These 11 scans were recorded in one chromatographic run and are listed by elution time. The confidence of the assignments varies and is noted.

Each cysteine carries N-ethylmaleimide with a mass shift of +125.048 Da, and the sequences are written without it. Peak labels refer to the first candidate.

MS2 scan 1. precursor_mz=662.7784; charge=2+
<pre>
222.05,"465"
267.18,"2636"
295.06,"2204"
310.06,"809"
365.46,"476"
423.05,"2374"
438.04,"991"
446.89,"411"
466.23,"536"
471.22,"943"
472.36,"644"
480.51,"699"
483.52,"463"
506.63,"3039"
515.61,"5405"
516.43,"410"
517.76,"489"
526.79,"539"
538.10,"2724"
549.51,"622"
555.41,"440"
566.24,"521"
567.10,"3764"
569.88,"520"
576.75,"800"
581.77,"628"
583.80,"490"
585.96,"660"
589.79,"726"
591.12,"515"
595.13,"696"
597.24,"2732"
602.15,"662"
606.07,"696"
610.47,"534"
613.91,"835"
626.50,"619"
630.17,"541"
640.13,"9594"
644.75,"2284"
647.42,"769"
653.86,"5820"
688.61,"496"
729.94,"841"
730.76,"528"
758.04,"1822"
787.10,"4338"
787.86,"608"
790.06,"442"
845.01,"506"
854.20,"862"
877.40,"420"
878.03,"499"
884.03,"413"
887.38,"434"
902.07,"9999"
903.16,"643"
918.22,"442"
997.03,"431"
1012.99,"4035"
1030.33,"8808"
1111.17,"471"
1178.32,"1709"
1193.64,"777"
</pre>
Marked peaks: 902.07 (y7) | 1030.33 (y8) | 653.86 (prec-18^2) | 515.61 (y8^2) | 787.10 (y6) | 567.10 (y4) | 506.63 (y8-18^2) | 597.24 (y9^2) | 538.10 (b4) | 267.18 (a2) | 423.05 (b3) | 295.06 (b2) | 758.04 (b6) | 1178.32 (b9) | 438.04 (y3) | 310.06 (y2) | 595.13 (b5) | 903.16 (y7+i) | 887.38 (b7)
Peptide candidates:
- MYQN[+0.9840]GYEQYK, 0.99
Error: -1.4 ppm
Residues the ladder does not order: none

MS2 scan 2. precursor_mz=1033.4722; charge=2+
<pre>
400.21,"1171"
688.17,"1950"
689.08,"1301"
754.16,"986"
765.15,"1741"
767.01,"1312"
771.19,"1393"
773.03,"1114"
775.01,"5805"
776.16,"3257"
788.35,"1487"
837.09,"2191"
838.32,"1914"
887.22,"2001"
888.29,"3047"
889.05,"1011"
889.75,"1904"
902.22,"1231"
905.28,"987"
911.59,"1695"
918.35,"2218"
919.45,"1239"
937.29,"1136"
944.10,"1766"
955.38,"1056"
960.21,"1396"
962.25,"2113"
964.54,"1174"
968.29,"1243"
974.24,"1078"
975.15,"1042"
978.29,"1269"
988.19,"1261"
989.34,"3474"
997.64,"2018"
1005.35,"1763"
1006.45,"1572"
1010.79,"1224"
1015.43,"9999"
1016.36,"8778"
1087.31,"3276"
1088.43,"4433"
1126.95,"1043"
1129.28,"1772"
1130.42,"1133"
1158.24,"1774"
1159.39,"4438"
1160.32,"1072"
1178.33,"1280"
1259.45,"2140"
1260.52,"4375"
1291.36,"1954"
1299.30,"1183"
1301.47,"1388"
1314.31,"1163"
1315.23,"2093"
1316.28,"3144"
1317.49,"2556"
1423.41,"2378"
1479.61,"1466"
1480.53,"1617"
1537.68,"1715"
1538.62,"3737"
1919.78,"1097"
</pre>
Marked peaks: 775.01 (y7) | 1159.39 (y11) | 1088.43 (y10) | 1260.52 (y12) | 1538.62 (y14) | 776.16 (y7+i) | 888.29 (y8) | 1423.41 (y13) | 1291.36 (b12) | 688.17 (y6) | 788.35 (b7-18) | 960.21 (b9-18) | 1178.33 (b11) | 978.29 (b9) | 1919.78 (b18)
Peptide candidates:
- NENGLDYTAAQ[+0.9840]ISCANGAK, 0.45
- NENGLDYTAAQISCANGAK with an M+1 precursor, 0.35
- something else, 0.20
Either deamidation, or the instrument picked a heavier isotope.

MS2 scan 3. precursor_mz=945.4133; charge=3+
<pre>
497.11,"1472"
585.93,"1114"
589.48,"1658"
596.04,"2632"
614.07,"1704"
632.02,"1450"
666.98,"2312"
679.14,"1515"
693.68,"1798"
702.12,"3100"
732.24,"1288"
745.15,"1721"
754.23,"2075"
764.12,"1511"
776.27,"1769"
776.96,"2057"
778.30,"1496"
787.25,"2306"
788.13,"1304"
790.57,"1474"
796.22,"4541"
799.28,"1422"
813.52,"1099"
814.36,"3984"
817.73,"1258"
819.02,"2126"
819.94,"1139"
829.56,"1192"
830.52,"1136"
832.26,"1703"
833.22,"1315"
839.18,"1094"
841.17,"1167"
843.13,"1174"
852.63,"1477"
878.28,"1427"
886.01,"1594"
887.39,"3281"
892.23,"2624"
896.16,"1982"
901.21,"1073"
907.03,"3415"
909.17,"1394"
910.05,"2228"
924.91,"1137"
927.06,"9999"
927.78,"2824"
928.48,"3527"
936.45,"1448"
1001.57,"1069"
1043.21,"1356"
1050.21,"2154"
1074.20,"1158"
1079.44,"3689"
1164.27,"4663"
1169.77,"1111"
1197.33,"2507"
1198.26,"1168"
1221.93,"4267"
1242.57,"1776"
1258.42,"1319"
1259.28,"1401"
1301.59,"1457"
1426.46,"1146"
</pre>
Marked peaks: 1164.27 (y20^2) | 796.22 (y13^2) | 1221.93 (y21^2) | 814.36 (b7) | 1079.44 (y18^2) | 907.03 (y23^3) | 887.39 (b23^3 or y15-18^2) | 892.23 (b15^2) | 1197.33 (y10) | 1050.21 (y9) | 819.02 (b14^2) | 754.23 (b13^2) | 896.16 (y15^2) | 1242.57 (b11) | 1301.59 (b22^2) | 732.24 (y12^2) | 1198.26 (y10+i)
Peptide candidates:
- DYLDGLHEVAEQHEFDTENTEEGR with an M+1 precursor, 0.90
Residues the ladder does not order: Y2-L3, G5-L6, E8-V9, A10-E11, D16-E22, G23-R24

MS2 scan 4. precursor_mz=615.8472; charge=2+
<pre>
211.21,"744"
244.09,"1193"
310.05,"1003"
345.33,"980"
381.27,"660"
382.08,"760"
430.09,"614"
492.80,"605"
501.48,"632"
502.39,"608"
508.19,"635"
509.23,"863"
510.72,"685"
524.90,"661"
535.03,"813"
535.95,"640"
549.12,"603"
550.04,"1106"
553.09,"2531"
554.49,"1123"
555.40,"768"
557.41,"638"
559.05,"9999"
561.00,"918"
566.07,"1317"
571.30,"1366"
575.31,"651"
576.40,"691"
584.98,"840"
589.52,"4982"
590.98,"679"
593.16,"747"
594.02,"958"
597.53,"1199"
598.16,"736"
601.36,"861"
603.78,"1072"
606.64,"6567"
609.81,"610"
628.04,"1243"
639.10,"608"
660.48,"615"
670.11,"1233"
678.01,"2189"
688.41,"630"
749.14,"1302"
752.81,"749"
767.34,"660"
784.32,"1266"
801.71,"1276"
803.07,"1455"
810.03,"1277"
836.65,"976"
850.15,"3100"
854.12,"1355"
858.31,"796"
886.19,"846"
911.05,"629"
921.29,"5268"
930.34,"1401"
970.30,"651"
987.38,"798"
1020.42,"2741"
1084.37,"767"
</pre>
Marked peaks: 559.05 (y10^2) | 606.64 (prec-18^2) | 921.29 (y8) | 850.15 (y7) | 1020.42 (y9) | 553.09 (b6) | 678.01 (y5) | 749.14 (y6) | 244.09 (y2) | 310.05 (b3) | 886.19 (b8) | 535.03 (b6-18) | 987.38 (b9) | 858.31 (a8) | 1084.37 (b10) | 510.72 (y9^2)
Peptide candidates:
- LPVATAFWTPK, 0.99
Error: -0.8 ppm
Residues the ladder does not order: F7-W8

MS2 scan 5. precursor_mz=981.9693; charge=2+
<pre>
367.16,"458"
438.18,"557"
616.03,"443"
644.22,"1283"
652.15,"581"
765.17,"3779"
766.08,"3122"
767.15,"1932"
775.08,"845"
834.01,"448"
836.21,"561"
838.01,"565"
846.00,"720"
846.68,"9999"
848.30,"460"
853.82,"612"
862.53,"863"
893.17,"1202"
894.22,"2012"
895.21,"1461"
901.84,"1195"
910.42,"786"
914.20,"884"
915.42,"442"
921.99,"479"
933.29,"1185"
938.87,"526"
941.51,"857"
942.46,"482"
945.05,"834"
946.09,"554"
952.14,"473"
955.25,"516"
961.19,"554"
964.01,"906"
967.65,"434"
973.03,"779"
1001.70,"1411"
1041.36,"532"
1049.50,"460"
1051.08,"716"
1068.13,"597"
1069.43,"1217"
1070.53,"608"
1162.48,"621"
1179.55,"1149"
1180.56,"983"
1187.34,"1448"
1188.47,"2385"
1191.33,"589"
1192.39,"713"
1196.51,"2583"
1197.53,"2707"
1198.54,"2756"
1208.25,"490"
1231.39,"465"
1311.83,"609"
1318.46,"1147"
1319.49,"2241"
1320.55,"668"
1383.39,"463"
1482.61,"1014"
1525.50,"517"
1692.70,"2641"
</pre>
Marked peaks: 846.68 (y15^2) | 1187.34 (y11) | 644.22 (b6) | 933.29 (a9) | 1318.46 (y12) | 914.20 (y8) | 775.08 (b7) | 910.42 (y16^2) | 652.15 (y6) | 438.18 (y4) | 961.19 (b9) | 1383.39 (a13) | 367.16 (y3)
Peptide candidates:
- AAQPLYMGESFDTIAGYK with an M+1 precursor, 0.99
Residues the ladder does not order: P4-Y6, G8-E9, F11-D12, T13-I14, G16-K18

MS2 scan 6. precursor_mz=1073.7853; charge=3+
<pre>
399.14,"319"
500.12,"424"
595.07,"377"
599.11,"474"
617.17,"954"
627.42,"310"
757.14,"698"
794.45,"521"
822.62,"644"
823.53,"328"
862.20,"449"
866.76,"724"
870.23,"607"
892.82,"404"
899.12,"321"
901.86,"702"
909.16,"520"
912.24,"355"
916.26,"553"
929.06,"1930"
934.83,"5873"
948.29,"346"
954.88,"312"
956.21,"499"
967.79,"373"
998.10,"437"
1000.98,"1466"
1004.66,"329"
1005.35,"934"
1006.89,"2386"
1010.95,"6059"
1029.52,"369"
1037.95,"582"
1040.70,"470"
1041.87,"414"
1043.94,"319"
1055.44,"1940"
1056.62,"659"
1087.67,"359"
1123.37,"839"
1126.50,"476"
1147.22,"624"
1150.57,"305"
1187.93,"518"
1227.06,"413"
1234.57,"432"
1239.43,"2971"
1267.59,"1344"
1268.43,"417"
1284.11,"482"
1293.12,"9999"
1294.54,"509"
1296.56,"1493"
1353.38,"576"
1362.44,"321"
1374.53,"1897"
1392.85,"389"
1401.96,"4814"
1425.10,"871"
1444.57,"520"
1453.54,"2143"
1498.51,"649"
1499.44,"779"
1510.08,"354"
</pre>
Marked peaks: 1010.95 (y27^3) | 1401.96 (y26^2) | 1239.43 (y22^2) | 1296.56 (y24^2) | 1267.59 (y23^2) | 1005.35 (y27-18^3) | 901.86 (y17^2) | 1147.22 (y20^2) | 399.14 (b3-18)
Peptide candidates:
- STCPN[+0.9840]GGPSMCMASGPGQDMFESTHIIGR, 0.50
- STCPNGGPSMCMASGPGQDMFESTHIIGR with an M+1 precursor, 0.40
Either deamidation, or the instrument picked a heavier isotope.
Organism: Mus musculus

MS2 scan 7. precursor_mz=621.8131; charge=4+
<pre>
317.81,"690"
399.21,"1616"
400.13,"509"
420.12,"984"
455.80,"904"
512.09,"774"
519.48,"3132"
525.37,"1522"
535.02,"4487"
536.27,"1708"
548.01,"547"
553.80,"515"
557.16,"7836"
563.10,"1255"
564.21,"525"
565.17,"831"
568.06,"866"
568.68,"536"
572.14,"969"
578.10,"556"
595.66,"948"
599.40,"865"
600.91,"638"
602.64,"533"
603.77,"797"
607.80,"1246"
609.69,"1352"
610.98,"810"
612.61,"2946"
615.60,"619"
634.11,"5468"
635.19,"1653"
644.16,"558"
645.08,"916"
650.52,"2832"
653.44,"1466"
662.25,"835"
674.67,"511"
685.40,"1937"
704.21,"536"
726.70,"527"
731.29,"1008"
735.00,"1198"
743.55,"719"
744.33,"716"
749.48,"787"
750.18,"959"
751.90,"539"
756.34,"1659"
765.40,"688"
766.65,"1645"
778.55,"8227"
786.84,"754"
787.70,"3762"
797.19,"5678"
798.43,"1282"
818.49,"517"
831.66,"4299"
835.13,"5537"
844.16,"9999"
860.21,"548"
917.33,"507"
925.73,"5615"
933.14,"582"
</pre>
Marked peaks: 844.16 (b14^2) | 797.19 (y6) | 925.73 (b15^2) | 634.11 (y5) | 535.02 (y4) | 787.70 (b13^2) | 650.52 (b16^3) | 635.19 (y5+i) | 399.21 (y6^2) | 525.37 (b13^3) | 653.44 (b11-18^2) | 609.69 (b10-18^2) | 563.10 (b14^3) | 731.29 (y12^2) | 420.12 (y3) | 455.80 (y7^2) | 662.25 (b11^2) | 704.21 (b6-18) | 674.67 (y11^2)
Peptide candidates:
- RHFPAINWLTSYSLYVDNMR with an M+1 precursor, 0.99
Residues the ladder does not order: R1-W8, T10-S11, Y12-S13, N18-R20

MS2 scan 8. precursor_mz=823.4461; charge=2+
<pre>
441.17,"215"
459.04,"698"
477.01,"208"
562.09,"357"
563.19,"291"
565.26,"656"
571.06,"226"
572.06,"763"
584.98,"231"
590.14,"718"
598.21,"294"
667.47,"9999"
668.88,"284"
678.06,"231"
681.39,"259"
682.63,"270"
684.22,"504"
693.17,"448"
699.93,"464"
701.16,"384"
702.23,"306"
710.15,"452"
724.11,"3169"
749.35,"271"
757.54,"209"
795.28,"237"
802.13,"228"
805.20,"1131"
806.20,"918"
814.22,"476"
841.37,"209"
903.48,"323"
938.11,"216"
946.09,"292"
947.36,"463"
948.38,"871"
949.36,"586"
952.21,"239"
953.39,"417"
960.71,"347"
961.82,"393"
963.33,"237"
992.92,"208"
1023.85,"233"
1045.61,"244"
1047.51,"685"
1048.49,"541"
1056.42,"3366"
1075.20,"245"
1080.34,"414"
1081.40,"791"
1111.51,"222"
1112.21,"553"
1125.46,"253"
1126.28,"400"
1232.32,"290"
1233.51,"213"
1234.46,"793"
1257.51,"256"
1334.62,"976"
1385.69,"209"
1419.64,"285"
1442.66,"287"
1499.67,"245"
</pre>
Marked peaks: 667.47 (y14^2) | 724.11 (y15^2) | 805.20 (y8) | 565.26 (b6) | 693.17 (b8) | 1080.34 (y11) | 562.09 (y5) | 952.21 (y9) | 1385.69 (b15)
Peptide candidates:
- VVLPGVGAFGDAMGNLK with an M+1 precursor, 0.85
- VVLPGVGAFGDAMGN[+0.9840]LK, 0.10
Either deamidation, or the instrument picked a heavier isotope.
Residues the ladder does not order: P4-V6, G7-A8, G10-A12, M13-N15, L16-K17

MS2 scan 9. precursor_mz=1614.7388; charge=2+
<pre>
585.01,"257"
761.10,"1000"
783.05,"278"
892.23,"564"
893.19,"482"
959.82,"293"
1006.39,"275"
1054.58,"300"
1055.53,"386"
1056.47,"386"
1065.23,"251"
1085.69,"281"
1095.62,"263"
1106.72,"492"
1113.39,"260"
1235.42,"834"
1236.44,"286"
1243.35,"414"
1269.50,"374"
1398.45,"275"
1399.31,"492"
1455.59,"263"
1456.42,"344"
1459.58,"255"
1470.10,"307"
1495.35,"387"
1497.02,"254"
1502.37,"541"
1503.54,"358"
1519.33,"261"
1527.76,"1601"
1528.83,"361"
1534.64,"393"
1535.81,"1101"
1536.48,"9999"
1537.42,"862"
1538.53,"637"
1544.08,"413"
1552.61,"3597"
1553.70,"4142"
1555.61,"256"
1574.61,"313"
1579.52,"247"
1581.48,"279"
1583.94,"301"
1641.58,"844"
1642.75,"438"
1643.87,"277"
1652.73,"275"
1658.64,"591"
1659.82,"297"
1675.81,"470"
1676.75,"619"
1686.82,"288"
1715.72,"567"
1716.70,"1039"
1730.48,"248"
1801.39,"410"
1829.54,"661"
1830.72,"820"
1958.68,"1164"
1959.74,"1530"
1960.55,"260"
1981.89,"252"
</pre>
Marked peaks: 1536.48 (y28^2) | 1553.70 (y14+i) | 1552.61 (y14) | 1959.74 (y17+i) | 1958.68 (y17) | 761.10 (y7) | 1235.42 (y11) | 1658.64 (b16-17) | 1715.72 (y15) | 892.23 (y8) | 1534.64 (y14-18) | 1495.35 (b15-17) | 1269.50 (b13) | 1659.82 (b16-17+i) | 1236.44 (y11+i) | 1455.59 (y13)
Peptide candidates:
- GVPGGQMNNTAEIENYPGYETIMGPELSMK with an M+1 precursor, 0.50
- GVPGGQMNNTAEIEN[+0.9840]YPGYETIMGPELSMK, 0.25
- GVPGGQMN[+0.9840]NTAEIENYPGYETIMGPELSMK, 0.05
- GVPGGQMNN[+0.9840]TAEIENYPGYETIMGPELSMK, 0.05
- something else, 0.15
Either deamidation, or the instrument picked a heavier isotope.

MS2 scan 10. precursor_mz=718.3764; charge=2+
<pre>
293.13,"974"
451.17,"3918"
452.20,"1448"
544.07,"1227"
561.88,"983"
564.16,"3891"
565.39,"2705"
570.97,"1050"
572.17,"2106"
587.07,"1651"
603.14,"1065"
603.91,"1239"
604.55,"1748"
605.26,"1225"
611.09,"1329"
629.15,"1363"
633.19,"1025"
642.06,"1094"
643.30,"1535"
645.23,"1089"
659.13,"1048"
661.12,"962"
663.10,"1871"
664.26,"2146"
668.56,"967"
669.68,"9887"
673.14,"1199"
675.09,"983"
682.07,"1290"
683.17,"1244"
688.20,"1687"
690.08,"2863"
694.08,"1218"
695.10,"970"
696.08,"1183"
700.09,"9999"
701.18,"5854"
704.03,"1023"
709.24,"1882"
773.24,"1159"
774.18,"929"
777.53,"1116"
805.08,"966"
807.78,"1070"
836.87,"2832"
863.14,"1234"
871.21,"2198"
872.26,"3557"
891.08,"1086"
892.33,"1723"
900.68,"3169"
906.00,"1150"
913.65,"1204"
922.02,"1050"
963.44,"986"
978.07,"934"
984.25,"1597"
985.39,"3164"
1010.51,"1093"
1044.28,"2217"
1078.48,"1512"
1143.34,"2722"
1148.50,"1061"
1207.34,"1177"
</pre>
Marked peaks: 451.17 (y3) | 564.16 (y4) | 871.21 (b8) | 663.10 (y5) | 984.25 (b9) | 452.20 (y3+i) | 603.91 (y10^2) | 544.07 (b5) | 645.23 (y5-18) | 659.13 (b6)
Peptide candidates:
- DLEDADLVIYLR with an M+1 precursor, 0.45
- something else, 0.55

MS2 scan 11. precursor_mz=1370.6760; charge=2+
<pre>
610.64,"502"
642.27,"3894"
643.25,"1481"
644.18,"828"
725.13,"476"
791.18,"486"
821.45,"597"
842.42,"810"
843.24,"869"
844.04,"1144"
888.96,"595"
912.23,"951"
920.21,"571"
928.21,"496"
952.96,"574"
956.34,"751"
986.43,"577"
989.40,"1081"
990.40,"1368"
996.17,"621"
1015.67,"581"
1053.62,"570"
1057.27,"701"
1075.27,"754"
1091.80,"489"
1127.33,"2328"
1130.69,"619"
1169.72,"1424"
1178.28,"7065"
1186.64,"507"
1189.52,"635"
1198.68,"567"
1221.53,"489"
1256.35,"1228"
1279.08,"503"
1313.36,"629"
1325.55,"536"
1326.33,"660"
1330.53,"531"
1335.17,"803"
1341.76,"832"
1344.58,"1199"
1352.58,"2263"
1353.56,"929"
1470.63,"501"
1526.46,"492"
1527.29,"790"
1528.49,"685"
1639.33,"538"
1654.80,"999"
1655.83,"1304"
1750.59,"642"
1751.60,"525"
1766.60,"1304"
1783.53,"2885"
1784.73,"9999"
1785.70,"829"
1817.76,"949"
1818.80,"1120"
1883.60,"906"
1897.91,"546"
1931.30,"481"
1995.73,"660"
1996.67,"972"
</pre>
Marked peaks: 1783.53 (y14) | 844.04 (y13^2) | 989.40 (y7) | 1053.62 (b10) | 725.13 (y5)
Peptide candidates:
- LSTLESILVPEDQPDLYTDYYHK with an M+1 precursor, 0.30
- something else, 0.70

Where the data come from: The enzyme used for digestion was trypsin. Fragmentation was carried out by CID, with Orbitrap Fusion Lumos as the instrument. Fragment tolerance: 0.5 m/z.